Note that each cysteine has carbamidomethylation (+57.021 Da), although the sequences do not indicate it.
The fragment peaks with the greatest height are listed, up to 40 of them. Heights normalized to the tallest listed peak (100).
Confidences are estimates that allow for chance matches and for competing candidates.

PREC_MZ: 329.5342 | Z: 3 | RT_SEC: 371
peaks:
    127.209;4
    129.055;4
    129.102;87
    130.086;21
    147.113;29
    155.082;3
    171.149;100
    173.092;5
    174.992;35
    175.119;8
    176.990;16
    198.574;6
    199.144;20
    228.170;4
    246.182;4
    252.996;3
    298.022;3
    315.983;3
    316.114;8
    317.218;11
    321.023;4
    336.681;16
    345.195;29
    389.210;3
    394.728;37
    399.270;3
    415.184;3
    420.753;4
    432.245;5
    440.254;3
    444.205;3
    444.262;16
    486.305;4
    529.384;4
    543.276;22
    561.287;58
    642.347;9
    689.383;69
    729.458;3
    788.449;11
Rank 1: VVVKEDAVK
Certainty: secure
Calculated mass: 985.5808 Da
Precursor error: -0.0 ppm
Share of listed intensity explained: 81%
Bonds covered: 8 of 8
Assigned peaks: 129.102 -> y1-H2O, 130.086 -> y1-NH3, 147.113 -> y1, 171.149 -> a2, 199.144 -> b2, 228.170 -> y2-H2O, 246.182 -> y2, 316.114 -> internal-EDA, 317.218 -> y3, 336.681 -> y6-NH3^2, 345.195 -> y6^2, 394.728 -> y7^2, 415.184 -> internal-EDAV, 432.245 -> y4, 444.262 -> y8^2, 543.276 -> y5-H2O, 561.287 -> y5, 689.383 -> y6, 788.449 -> y7

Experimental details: Digestion: trypsin. The technique used to fragment the peptides was HCD.